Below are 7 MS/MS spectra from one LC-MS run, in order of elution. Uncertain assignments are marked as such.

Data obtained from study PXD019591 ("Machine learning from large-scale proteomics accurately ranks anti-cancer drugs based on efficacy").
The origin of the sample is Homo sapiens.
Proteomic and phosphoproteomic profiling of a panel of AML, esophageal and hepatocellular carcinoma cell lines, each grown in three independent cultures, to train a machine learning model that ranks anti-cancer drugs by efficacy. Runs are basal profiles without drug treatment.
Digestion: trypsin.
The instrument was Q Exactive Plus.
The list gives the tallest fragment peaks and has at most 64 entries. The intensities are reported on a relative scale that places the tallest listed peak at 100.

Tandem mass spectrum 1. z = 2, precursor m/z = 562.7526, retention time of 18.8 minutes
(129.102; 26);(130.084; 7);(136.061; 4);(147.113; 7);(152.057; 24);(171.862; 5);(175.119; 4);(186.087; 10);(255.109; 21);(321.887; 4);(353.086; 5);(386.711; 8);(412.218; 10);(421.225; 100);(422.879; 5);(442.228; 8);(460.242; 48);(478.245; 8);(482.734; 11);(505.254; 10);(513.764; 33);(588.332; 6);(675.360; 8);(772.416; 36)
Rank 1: ANS(ph)PSKPSEK
Confidence: very strong, 99%
Alternatives: none
Modified residues: phosphorylation on S3 | Theoretical neutral mass: 1123.4911 Da | Protein match: Serum response factor-binding protein 1 (SRFBP1, Q8NEF9) | Organism: Homo sapiens | Peptide ends: one end was not made by the enzyme
Matched peaks:
129.102 y1-H2O
130.084 y1-NH3
147.113 y1
186.087 b2
255.109 b3-H3PO4
353.086 b3
386.711 y7++
421.225 y8-H3PO4++
442.228 y4-H2O
460.242 y4
478.245 y9-H3PO4++
513.764 parent-H3PO4++
588.332 y5
675.360 y6
772.416 y7

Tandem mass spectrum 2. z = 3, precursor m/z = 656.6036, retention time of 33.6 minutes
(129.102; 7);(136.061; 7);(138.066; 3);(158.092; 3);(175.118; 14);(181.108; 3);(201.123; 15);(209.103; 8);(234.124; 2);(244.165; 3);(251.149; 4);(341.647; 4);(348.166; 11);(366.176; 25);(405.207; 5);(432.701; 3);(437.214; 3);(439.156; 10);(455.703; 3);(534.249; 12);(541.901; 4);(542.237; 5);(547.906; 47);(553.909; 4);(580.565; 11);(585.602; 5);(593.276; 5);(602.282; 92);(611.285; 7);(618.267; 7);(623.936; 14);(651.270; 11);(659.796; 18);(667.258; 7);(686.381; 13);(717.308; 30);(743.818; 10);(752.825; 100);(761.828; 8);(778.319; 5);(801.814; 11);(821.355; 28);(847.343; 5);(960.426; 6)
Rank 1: DLHADDSRIS(ph)EDETER
Confidence: very strong, 98%
Alternatives: none
Modified residues: phosphorylation on S10 | Theoretical neutral mass: 1966.7906 Da | Protein match: Apoptotic chromatin condensation inducer in the nucleus (ACIN1, Q9UKV3) | Organism: Homo sapiens | Peptide ends: one end was not made by the enzyme
Matched peaks:
158.092 y1-NH3
175.118 y1
181.108 int HA-CO
201.123 a2
209.103 int HA
251.149 int LH
348.166 b3-H2O
366.176 b3
405.207 y3
437.214 b4
439.156 int HADD
455.703 b8++
534.249 y4
580.565 y14+++
602.282 y10-H3PO4++
651.270 y10++
659.796 y11-H3PO4++
717.308 y12-H3PO4++
752.825 y13-H3PO4++
778.319 y6
801.814 y13++
821.355 y14-H3PO4++
847.343 y7-H3PO4
960.426 y8-H3PO4

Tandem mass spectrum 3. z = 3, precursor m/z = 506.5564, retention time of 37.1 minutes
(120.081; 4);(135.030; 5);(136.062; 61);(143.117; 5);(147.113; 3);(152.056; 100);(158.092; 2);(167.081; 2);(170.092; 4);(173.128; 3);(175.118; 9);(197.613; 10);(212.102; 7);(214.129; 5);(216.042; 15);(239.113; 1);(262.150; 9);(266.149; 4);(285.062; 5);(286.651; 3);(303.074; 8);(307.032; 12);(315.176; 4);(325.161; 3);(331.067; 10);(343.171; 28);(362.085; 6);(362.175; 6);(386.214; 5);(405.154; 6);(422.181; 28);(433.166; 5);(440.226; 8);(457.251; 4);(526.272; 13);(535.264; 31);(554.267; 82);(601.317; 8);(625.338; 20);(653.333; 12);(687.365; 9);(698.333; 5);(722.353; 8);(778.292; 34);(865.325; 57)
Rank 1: RGEPNVSY(ph)IC(cam)SR
Confidence: strong, 95%
Alternatives: none
Modified residues: phosphorylation on Y8 and carbamidomethylation on C10 | Theoretical neutral mass: 1516.6494 Da | Peptide ends: one end was not made by the enzyme
Matched peaks:
158.092 y1-NH3
175.118 y1
212.102 b4-NH3++
214.129 b2
216.042 Y(ph) immonium
262.150 y2
303.074 int SY(ph)-CO
315.176 a3
325.161 b3-H2O
331.067 int SY(ph)
343.171 b3
362.175 b7-NH3++
405.154 y3-NH3
422.181 y3
433.166 y6++
440.226 b4
526.272 a5
535.264 y4
554.267 b5
625.338 a6
653.333 b6
722.353 b7-H2O
778.292 y5
865.325 y6

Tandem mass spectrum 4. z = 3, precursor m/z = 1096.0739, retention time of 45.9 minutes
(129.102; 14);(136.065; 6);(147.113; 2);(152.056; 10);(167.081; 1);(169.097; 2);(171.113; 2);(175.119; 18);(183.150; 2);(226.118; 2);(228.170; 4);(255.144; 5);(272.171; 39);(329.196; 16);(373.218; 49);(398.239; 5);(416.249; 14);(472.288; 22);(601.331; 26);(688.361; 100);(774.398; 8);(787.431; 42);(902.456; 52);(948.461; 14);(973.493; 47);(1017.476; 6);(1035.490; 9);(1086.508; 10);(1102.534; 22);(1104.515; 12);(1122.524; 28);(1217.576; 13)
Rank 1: KVTSPSSSSSSSSS(ph)DS(ph)ES(ph)DDEADVSEVTPR
Confidence: very weak, 25%
Alternatives: KVTSPSSSSSSSS(ph)SDS(ph)ES(ph)DDEADVSEVTPR, very weak, 20%; KVTSPSSSSSSSS(ph)S(ph)DSES(ph)DDEADVSEVTPR, very weak, 15%; KVTSPSSSSSSSS(ph)S(ph)DS(ph)ESDDEADVSEVTPR, very weak, 15%
Matched peaks (best match):
175.119 y1
228.170 b2
255.144 y2-NH3
272.171 y2
373.218 y3
398.239 b4-H2O
416.249 b4
472.288 y4
601.331 y5
688.361 y6
774.398 b8
787.431 y7
902.456 y8
948.461 b10
973.493 y9
1017.476 b11-H2O
1035.490 b11
1102.534 y10
1104.515 b12-H2O
1122.524 b12

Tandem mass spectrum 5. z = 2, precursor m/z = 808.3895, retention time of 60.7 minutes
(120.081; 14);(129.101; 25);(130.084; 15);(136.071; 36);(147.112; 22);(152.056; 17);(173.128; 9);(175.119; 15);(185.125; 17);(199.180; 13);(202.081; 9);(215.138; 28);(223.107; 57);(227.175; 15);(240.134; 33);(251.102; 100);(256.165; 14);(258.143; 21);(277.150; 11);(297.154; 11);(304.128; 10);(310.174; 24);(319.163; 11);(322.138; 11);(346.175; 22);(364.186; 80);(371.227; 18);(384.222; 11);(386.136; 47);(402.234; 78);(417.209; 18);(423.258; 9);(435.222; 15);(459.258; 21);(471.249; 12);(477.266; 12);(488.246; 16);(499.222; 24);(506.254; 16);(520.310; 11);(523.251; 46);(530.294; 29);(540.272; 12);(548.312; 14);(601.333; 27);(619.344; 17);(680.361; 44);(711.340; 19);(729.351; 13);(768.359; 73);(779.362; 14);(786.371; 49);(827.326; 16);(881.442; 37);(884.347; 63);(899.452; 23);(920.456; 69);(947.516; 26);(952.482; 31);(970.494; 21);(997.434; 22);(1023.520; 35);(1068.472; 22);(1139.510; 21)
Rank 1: SYLLAALGGNSS(ph)PSAK
Confidence: strong, 95%
Alternatives: none
Modified residues: phosphorylation on S12 | Theoretical neutral mass: 1614.7655 Da | Protein match: Large ribosomal subunit protein P2 (RPLP2, P05387) | Organism: Homo sapiens | Peptide ends: one end was not made by the enzyme
Matched peaks:
129.101 y1-H2O
130.084 y1-NH3
147.112 y1
199.180 int LL-CO
202.081 int NS
223.107 a2
227.175 int LL
251.102 b2
256.165 int LAA
346.175 b3-H2O
364.186 b3
384.222 y4-H2O
402.234 y4
459.258 b4-H2O
471.249 y5-H3PO4
477.266 b4
499.222 y10++
520.310 a5
530.294 b5-H2O
548.312 b5
601.333 b6-H2O
619.344 b6
729.351 y8-H3PO4
786.371 y9-H3PO4
827.326 y8
884.347 y9
899.452 y10-H3PO4
970.494 y11-H3PO4
997.434 y10
1068.472 y11
1139.510 y12

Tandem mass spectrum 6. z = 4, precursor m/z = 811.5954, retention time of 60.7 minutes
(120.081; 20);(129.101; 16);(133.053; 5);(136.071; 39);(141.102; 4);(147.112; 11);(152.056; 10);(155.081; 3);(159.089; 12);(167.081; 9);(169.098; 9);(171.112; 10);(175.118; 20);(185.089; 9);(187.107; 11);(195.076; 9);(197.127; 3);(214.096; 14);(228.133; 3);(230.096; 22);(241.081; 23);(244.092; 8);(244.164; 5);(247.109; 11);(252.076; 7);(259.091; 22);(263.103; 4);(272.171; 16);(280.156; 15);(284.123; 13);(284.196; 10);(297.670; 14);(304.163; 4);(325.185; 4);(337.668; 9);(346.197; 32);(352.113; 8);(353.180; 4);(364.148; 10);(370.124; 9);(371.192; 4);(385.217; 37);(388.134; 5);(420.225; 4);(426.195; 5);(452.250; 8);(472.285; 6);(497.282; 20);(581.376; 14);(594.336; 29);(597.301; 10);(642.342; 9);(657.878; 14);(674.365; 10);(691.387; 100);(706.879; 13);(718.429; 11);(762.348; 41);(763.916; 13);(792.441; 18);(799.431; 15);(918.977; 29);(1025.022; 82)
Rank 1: IGLLGEYGGDSDY(ph)EEEEEEEQTPPPQPR
Confidence: very weak, 35%
Alternatives: IGLLGEY(ph)GGDSDYEEEEEEEQTPPPQPR, very weak, 30%; IGLLGEYGGDS(ph)DYEEEEEEEQTPPPQPR, very weak, 20%
Protein match: RNA-binding protein 6 (RBM6, P78332) | Organism: Homo sapiens
Matched peaks (best match):
171.112 b2
175.118 y1
272.171 y2
284.196 b3
297.670 y5++
346.197 y6++
370.124 int EEE-H2O
388.134 int EEE
420.225 int PPPQ
497.282 y4
594.336 y5
674.365 y6-NH3
691.387 y6
792.441 y7

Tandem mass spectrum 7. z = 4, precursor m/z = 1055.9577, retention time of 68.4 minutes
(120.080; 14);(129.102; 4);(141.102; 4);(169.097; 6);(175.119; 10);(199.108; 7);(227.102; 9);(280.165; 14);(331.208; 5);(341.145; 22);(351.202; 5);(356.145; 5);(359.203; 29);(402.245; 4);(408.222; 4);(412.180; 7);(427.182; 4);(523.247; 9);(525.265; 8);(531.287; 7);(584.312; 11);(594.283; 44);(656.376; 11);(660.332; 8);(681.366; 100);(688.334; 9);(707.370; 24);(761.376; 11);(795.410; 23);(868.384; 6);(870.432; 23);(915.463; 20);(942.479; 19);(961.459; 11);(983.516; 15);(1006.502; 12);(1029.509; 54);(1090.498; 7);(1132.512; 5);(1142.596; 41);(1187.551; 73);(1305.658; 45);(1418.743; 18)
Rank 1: unknown